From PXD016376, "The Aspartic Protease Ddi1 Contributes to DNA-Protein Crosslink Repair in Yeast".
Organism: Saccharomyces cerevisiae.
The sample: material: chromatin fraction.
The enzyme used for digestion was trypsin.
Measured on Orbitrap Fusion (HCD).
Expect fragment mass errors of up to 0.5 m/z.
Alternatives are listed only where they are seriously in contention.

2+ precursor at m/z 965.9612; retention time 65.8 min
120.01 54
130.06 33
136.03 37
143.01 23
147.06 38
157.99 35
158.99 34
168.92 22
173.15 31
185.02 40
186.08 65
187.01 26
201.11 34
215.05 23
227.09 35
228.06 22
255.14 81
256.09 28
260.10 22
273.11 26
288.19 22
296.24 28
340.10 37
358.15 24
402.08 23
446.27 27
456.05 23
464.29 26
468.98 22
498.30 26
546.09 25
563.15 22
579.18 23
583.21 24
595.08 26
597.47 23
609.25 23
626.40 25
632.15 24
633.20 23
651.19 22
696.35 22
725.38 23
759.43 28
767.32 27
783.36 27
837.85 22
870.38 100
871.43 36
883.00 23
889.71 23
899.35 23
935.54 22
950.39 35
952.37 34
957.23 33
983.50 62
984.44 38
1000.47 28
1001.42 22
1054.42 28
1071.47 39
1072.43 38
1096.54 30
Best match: NASFNDADLLSSSYWIK (prob. 99%)
Chemical formula: C87H127N21O29
Precursor mass error: -1.6 ppm
Cleavages seen: 11 of 16
Source protein: Regulatory protein ADR1 (ADR1, P07248)
Residues: 339-355
Protein's organism: Saccharomyces cerevisiae
Measured neutral mass: 1929.908 Da
Stretches of unproven order: N1-A2, F4-D8
Peak assignments:
| m/z | ion |
|---|---|
| 120.01 | immonium F |
| 130.06 | y1-NH3 |
| 136.03 | immonium Y |
| 147.06 | y1 |
| 157.99 | a2 |
| 168.92 | b2-NH3 |
| 186.08 | b2 |
| 255.14 | b3-H2O |
| 260.10 | y2 |
| 273.11 | b3 |
| 402.08 | b4-H2O |
| 446.27 | y3 |
| 609.25 | y4 |
| 632.15 | b6-NH3 |
| 696.35 | y5 |
| 783.36 | y6 |
| 870.38 | y7 |
| 871.43 | y7+i |
| 957.23 | prec-H2O(2+) |
| 983.50 | y8 |
| 984.44 | y8+i |
| 1096.54 | y9 |